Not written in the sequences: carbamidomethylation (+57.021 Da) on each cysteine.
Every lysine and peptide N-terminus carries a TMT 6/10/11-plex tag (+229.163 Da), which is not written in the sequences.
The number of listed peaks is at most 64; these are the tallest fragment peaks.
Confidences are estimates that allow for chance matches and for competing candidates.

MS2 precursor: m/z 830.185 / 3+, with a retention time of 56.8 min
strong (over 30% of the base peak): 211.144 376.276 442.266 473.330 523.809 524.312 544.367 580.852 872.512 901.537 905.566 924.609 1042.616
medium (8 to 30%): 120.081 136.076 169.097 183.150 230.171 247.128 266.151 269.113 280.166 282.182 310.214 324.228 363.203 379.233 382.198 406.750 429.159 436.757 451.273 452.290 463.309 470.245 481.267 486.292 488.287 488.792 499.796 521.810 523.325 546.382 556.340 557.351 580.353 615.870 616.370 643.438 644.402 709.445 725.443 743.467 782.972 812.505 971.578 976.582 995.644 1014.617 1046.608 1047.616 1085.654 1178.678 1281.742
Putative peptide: LVDPAFVAPLLQAPALVAPK
Reliability: 0.99
Modifications: only the fixed ones; Explained intensity: 35%; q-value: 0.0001; Stretches of unproven order: L1-D3, P4-A5, P9-Q12, P14-L16
Peaks accounted for: 376.276 = y1, 473.330 = y2, 544.367 = y3, 643.438 = y4, 924.609 = y7, 995.644 = y8, 557.351 = b3, 725.443 = b5, 872.512 = b6, 971.578 = b7, 1042.616 = b8, 282.182 = internal-APL, 324.228 = internal-PLL, 452.290 = internal-PLLQ, 523.325 = internal-PLLQA, 120.081 = Imm-F, 230.171 = cleaved tag
Probable co-eluting peptide: LVQIEYALAAVAGGAPSVGIK, 3+, precursor 829.17. Ions: 546.382 = y3, 812.505 = b5, 1014.617 = y9, 1046.608 = b7, 1085.654 = y10

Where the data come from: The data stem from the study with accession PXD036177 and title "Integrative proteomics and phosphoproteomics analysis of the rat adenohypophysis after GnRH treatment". Organism of origin: Rattus norvegicus. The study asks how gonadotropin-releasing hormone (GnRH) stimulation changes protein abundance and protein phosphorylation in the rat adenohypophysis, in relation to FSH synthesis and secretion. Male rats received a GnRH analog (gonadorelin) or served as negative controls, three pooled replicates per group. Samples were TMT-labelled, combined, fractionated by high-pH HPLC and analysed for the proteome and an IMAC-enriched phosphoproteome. Sample details: material: adenohypophysis; multiplexed conditions: negative control and GnRH (gonadorelin) treated. Digestion: trypsin. These are HCD spectra acquired on Q Exactive HF.